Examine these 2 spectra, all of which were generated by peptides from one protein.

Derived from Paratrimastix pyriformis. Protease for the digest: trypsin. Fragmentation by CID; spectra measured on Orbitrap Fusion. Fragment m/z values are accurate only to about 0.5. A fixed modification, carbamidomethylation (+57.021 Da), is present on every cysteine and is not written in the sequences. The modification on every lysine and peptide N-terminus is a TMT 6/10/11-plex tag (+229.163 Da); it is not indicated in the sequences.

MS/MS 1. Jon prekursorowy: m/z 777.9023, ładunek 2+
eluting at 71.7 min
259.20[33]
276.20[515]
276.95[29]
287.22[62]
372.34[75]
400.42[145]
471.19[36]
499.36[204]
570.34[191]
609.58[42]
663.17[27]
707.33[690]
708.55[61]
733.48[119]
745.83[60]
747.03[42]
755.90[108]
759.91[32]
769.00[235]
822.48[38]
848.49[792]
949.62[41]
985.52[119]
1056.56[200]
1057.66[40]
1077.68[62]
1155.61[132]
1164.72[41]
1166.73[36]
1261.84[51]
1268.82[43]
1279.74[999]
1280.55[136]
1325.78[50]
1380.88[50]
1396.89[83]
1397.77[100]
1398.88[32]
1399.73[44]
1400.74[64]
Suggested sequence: GLVAYDTQSDTR
Probability: 0.99
Peak identities: 276.20: y(2), 287.22: b(1), 372.34: a(2), 400.42: b(2), 499.36: b(3), 570.34: b(4), 707.33: y(6), 733.48: b(5), 769.00: prec-18^2, 822.48: y(7), 848.49: b(6), 949.62: b(7), 985.52: y(8), 1056.56: y(9), 1057.66: y(9)+i, 1077.68: b(8), 1155.61: y(10), 1164.72: b(9), 1279.74: b(10), 1280.55: b(10)+i, 1380.88: b(11)

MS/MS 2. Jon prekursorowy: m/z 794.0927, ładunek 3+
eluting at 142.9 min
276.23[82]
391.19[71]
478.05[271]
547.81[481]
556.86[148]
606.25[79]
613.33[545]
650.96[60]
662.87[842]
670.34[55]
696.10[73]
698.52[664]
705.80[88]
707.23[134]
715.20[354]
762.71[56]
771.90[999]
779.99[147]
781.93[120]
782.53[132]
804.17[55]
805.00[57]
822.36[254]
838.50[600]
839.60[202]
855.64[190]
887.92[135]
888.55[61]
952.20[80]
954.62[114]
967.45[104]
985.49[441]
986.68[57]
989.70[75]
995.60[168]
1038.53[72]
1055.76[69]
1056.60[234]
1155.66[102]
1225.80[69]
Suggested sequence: VLNDAIVTGLVAYDTQSDTR
Probability: 0.99
Peak identities: 276.23: y(2), 391.19: y(3), 478.05: y(4) or b(7)^2, 556.86: b(9)^2, 606.25: y(5), 613.33: b(10)^2, 662.87: b(11)^2, 698.52: b(12)^2, 707.23: y(6), 779.99: b(13)^2, 822.36: y(7), 838.50: b(6)-17, 839.60: b(6)-17+i, 855.64: b(6) or y(16)^2, 887.92: b(15)^2, 952.20: b(16)^2, 954.62: b(7), 967.45: y(8)-18, 985.49: y(8), 995.60: b(17)^2, 1055.76: b(8), 1056.60: y(9), 1155.66: y(10), 1225.80: b(10)

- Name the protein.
  Uncharacterized protein (PAPYR_5575, A0ABQ8UHA3).

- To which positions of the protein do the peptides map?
  VLNDAIVTGLVAYDTQSDTR (87-106), GLVAYDTQSDTR (95-106).

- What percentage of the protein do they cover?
  In residues: 20 of 936, or 2%.